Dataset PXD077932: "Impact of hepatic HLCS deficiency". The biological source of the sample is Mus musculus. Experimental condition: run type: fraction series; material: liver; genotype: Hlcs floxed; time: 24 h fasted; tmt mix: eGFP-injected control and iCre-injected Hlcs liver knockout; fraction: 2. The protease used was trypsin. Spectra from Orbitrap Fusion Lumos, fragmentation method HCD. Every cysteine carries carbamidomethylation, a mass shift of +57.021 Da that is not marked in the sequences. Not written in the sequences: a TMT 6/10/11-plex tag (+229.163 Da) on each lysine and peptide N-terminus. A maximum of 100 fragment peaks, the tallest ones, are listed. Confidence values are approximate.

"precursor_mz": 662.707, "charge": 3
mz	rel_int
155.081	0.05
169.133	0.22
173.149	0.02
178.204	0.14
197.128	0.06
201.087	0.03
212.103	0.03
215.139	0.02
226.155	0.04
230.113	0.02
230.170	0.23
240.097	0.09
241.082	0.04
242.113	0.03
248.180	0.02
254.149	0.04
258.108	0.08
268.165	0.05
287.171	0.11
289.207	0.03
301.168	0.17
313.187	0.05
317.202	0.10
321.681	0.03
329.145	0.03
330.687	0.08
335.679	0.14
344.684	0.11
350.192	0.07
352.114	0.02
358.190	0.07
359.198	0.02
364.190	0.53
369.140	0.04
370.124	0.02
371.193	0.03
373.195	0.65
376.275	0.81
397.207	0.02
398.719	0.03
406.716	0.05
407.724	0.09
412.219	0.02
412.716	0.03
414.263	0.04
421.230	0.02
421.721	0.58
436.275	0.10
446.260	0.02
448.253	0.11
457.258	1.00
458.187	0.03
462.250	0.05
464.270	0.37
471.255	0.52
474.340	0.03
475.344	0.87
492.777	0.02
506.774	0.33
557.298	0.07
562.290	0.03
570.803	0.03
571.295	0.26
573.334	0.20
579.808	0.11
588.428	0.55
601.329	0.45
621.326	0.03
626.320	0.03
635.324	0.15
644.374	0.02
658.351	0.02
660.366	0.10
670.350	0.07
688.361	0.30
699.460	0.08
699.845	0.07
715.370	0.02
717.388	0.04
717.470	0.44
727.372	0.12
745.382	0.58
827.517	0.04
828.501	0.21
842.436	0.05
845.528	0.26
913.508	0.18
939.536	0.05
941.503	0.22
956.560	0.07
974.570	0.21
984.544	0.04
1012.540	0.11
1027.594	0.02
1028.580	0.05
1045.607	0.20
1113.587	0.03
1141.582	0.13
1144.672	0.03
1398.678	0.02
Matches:
#1 SFHSGPVAEQEIVK: confident, 99%
Theoretical neutral mass: 1985.0988 Da | Share of listed intensity explained: 82% | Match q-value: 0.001 | Protein: Indolethylamine N-methyltransferase (Inmt, P40936) | Peptide ends: one end was not made by the enzyme
Explained peaks: 155.081 GP internal, 169.133 PV-CO internal, 197.128 PV internal, 201.087 AE internal, 230.113 EQ-CO internal, 230.170 intact tag, 240.097 EQ-H2O internal, 242.113 SGP internal, 254.149 GPV internal, 258.108 EQ internal, 268.165 PVA internal, 289.207 a1, 301.168 b3(2+), 317.202 b1, 329.145 AEQ internal, 335.679 b4-H2O(2+), 344.684 b4(2+), 364.190 b5-H2O(2+), 371.193 QEI internal, 373.195 b5(2+), 376.275 y1, 397.207 PVAE internal, 412.716 b6-H2O(2+), 414.263 y5-H2O(2+), 421.721 b6(2+), 436.275 a2, 446.260 b2-H2O, 458.187 AEQE internal, 462.250 b7-H2O(2+), 464.270 b2, 471.255 b7(2+), 475.344 y2, 506.774 b8(2+), 562.290 b9-H2O(2+), 571.295 b9(2+), 573.334 a3, 588.428 y3, 601.329 b3, 626.320 b10-H2O(2+), 635.324 b10(2+), 660.366 a4, 670.350 b4-H2O, 688.361 b4, 699.460 y4-H2O, 699.845 b11(2+), 717.388 a5, 717.470 y4, 727.372 b5-H2O, 745.382 b5, 827.517 y5-H2O, 828.501 y5-NH3, 842.436 b6, 845.528 y5, 913.508 a7, 941.503 b7, 956.560 y6-H2O, 974.570 y6, 984.544 a8, 1012.540 b8, 1027.594 y7-H2O, 1028.580 y7-NH3, 1045.607 y7, 1113.587 a9, 1141.582 b9, 1144.672 y8, 1398.678 b11